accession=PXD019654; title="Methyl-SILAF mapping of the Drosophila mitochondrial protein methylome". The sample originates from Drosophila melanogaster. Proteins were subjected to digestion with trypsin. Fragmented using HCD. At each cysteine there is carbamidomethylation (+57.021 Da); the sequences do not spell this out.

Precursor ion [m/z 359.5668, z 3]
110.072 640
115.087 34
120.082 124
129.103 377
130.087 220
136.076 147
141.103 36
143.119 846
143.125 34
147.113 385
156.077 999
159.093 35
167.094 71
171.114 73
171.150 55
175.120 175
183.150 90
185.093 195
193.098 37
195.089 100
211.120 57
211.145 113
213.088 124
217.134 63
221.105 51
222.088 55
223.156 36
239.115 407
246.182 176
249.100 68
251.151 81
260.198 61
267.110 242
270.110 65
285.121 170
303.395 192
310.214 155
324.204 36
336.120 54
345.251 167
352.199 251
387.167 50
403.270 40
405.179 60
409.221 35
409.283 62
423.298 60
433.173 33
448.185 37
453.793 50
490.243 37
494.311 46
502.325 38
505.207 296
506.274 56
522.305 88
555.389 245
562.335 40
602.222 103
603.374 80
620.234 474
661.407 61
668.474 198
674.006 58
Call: GITHLPIVVK [secure]
PTMs: none | Calculated mass: 1075.6754 Da | Precursor mass error: +3.0 ppm | Intensity explained: 43% | Cleavages seen: 7 of 9 | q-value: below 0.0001 | Measured neutral mass: 1075.679 Da | Stretches of unproven order: G1-I2, P6-I7
Assignments:
110.072 640 Imm-H
115.087 34 ?
120.082 124 ?
129.103 377 y(1)-18
130.087 220 y(1)-17
136.076 147 ?
141.103 36 ?
143.119 846 a(2)
143.125 34 ?
147.113 385 y(1)
156.077 999 ?
159.093 35 ?
167.094 71 ?
171.114 73 b(2)
171.150 55 ?
175.120 175 ?
183.150 90 ?
185.093 195 ?
193.098 37 ?
195.089 100 ?
211.120 57 ?
211.145 113 ?
213.088 124 ?
217.134 63 ?
221.105 51 ?
222.088 55 ?
223.156 36 ?
239.115 407 ?
246.182 176 y(2)
249.100 68 ?
251.151 81 ?
260.198 61 ?
267.110 242 ?
270.110 65 ?
285.121 170 ?
303.395 192 ?
310.214 155 internal PIV
324.204 36 ?
336.120 54 ?
345.251 167 y(3)
352.199 251 internal ITH
387.167 50 ?
403.270 40 y(7)(2+)
405.179 60 ?
409.221 35 b(4)
409.283 62 internal PIVV
423.298 60 internal LPIV
433.173 33 ?
448.185 37 ?
453.793 50 y(8)(2+)
490.243 37 ?
494.311 46 a(5)
502.325 38 ?
505.207 296 ?
506.274 56 ?
522.305 88 b(5)
555.389 245 y(5)
562.335 40 ?
602.222 103 ?
603.374 80 ?
620.234 474 ?
661.407 61 ?
668.474 198 y(6)
674.006 58 ?